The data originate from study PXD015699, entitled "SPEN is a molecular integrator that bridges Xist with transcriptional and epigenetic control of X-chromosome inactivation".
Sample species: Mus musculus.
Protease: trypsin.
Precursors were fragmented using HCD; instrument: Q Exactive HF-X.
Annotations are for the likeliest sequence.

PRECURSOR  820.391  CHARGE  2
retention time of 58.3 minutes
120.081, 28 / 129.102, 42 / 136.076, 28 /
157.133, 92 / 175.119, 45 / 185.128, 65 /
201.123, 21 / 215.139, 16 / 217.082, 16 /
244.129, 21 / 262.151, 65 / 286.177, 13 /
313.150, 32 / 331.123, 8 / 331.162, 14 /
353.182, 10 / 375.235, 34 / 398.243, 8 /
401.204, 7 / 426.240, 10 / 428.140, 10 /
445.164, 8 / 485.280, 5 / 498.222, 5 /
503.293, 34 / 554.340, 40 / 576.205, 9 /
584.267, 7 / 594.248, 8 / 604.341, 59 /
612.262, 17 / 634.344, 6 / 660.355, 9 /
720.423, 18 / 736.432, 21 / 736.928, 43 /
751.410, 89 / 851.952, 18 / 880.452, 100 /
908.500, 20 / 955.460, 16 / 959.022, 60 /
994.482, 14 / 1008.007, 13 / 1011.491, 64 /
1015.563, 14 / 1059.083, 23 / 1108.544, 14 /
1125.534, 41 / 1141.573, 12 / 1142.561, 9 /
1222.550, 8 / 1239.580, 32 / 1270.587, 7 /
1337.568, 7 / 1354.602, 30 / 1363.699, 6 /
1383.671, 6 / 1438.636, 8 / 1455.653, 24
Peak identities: y(1) 175.119, y(2) 262.151, y(3) 375.235, y(4) 503.293, y(5) 604.341, y(6) 751.410, y(7) 880.452, y(8) 1011.491, y(9) 1125.534, y(10) 1239.580, y(11) 1354.602, y(12) 1455.653, b(2) 185.128, b(3) 286.177, b(4) 401.204, y(4)-H2O 485.280, y(10)-NH3 1222.550, y(11)-NH3 1337.568, y(12)-NH3 1438.636, b(5)-NH3 498.222, b(6)-NH3 612.262, a(2) 157.133, IS internal 201.123, LT internal 215.139, TD internal 217.082, TDN internal 331.123, TDNN internal 445.164, imm. F 120.081
Top hit: ALTDNNMEFTQISR (prob. 99%)
PTMs: none; Share of listed intensity explained: 62%; Bonds covered: 12 of 13; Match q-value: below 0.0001; Species: Mus musculus; Observed mass: 1638.767 Da; Residues whose order the peaks leave open: A1-L2